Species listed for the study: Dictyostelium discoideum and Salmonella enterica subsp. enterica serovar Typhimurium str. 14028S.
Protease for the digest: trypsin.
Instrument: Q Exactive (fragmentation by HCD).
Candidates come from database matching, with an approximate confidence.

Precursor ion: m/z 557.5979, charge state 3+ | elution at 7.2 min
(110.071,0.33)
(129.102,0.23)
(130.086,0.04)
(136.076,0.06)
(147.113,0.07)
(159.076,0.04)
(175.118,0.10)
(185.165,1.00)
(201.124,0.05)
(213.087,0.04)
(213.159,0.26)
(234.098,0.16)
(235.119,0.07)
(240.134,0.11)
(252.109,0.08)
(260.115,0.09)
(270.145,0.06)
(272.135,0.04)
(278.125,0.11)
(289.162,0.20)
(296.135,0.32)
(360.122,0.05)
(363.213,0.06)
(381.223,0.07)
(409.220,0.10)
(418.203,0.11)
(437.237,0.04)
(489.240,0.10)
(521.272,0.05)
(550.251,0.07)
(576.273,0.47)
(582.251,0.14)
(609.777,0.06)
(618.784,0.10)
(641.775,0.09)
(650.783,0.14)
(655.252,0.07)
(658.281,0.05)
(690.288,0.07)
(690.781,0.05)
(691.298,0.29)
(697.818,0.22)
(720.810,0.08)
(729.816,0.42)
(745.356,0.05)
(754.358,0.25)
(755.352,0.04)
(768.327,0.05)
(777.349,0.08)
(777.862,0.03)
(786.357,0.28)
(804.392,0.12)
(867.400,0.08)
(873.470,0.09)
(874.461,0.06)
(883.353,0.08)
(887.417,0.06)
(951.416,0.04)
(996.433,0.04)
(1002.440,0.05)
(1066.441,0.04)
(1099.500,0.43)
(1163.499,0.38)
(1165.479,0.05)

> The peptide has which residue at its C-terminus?
Arginine (R)

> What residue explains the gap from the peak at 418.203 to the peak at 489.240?
The gap equals 71.037 and corresponds to alanine (A), which has a residue mass of 71.037.

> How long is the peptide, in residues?
Residue count: 15.

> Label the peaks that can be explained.
175.118 → y(1)
289.162 → y(2)
418.203 → y(3)
489.240 → y(4)
576.273 → y(5)
691.298 → y(6)
951.416 → y(8)
1066.441 → y(9)
1163.499 → y(10)
582.251 → y(10)²⁺
650.783 → y(11)²⁺
729.816 → y(13)²⁺
786.357 → y(14)²⁺
213.159 → b(2)
867.400 → b(8)
272.135 → y(2)-NH3
887.417 → y(8)-CH4SO
1002.440 → y(9)-CH4SO
1099.500 → y(10)-CH4SO
550.251 → y(10)-CH4SO²⁺
618.784 → y(11)-CH4SO²⁺
641.775 → y(11)-H2O²⁺
697.818 → y(13)-CH4SO²⁺
720.810 → y(13)-H2O²⁺
754.358 → y(14)-CH4SO²⁺
777.349 → y(14)-H2O²⁺
185.165 → a(2)
159.076 → GT internal
213.087 → PD internal
235.119 → HP internal
278.125 → GTH-H2O internal
296.135 → GTH internal
360.122 → PDM[Oxidation] internal
409.220 → LGTH internal
110.071 → imm. H

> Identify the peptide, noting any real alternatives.
VLGTHPDM[Oxidation]IDSAENR
Confidence: almost certain